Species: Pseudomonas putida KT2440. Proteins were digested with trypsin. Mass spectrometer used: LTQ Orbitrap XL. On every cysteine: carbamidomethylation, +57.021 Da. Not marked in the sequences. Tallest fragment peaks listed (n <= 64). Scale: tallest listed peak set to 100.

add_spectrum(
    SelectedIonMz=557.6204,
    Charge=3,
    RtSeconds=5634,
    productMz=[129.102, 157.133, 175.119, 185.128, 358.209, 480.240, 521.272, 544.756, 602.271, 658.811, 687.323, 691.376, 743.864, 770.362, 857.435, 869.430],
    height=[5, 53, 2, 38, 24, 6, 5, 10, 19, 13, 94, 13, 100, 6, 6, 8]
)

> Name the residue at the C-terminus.
The residue is arginine (R).

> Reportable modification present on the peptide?
No, none.

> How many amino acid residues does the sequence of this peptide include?
15 residues in total.

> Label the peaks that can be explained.
m/z 175.119: y1 +R
m/z 480.240: y8++
m/z 544.756: y9++ +E
m/z 602.271: y10++ +D
m/z 658.811: y11++ +L
m/z 687.323: y12++ +G
m/z 743.864: y13++ +L
m/z 185.128: b2 +AL
m/z 157.133: a2

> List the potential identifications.
ALLGLDENRQEEGAR [very high]

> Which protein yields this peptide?
Probable chromosome-partitioning protein ParB (parB, P0A151), residues 195 to 209.